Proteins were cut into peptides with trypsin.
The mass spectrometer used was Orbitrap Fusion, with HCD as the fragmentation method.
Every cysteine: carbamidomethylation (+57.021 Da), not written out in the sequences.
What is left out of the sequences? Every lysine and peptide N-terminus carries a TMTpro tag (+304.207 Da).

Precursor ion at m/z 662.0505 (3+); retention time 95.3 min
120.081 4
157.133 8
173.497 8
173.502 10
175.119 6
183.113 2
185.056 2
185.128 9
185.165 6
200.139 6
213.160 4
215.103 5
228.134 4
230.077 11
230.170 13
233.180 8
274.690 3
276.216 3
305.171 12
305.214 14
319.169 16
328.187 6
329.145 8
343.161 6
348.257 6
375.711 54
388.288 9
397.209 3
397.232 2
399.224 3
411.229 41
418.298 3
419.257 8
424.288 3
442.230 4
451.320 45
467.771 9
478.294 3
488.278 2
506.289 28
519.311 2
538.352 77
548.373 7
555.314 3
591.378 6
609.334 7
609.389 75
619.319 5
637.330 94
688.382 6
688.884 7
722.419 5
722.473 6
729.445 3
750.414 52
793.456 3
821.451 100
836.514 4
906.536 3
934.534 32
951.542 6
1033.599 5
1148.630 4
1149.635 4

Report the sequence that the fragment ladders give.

A neutral mass of 1983.130 Da follows from the precursor at m/z 662.0505 with charge 3+.

y series, read from the C-terminus, beginning at water plus a proton (19.018):
y1 451.320: +432.302 = K(+304.21)
y2 538.352: +87.032 = S
y3 609.389: +71.037 = A
y4 722.473: +113.084 = L/I
y5 836.514: +114.041 = N
y6 951.542: +115.028 = D
From the final y ion to the whole peptide (MH+): 1032.59 = an open gap

Beginning at a proton (1.007), read the b ions from the N-terminus:
b1 419.257: +418.250 = N with the terminal +304.21
b2 506.289: +87.032 = S
b3 637.330: +131.041 = M
b4 750.414: +113.084 = L/I
b5 821.451: +71.037 = A
b6 934.534: +113.083 = L/I
b7 1033.599: +99.065 = V
b8 1148.630: +115.031 = D

Matched peptide: NSMIALVDNLASK. Calculated mass: 1983.132 Da. The steps do not tell L from I, so the letters chosen there are not shown by the ladders.

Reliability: near certain
Peak assignments:
mz,ion
157.133,IA-28 internal
185.128,IA internal
185.165,LV-28 internal
200.139,NL-28 internal
213.160,LV internal
215.103,VD internal
228.134,NL internal
230.077,DN internal
305.214,tag ion
328.187,LVD internal
329.145,VDN internal
343.161,DNL internal
399.224,ALVD internal
419.257,b(1)
442.230,LVDN internal
451.320,y(1)
478.294,a(2)
488.278,b(2)-18
506.289,b(2)
538.352,y(2)
591.378,y(3)-18
609.334,a(3)
609.389,y(3)
619.319,b(3)-18
637.330,b(3)
722.419,a(4)
722.473,y(4)
750.414,b(4)
793.456,a(5)
821.451,b(5)
836.514,y(5)
906.536,a(6)
934.534,b(6)
951.542,y(6)
1033.599,b(7)
1148.630,b(8)
1149.635,b(8) isotope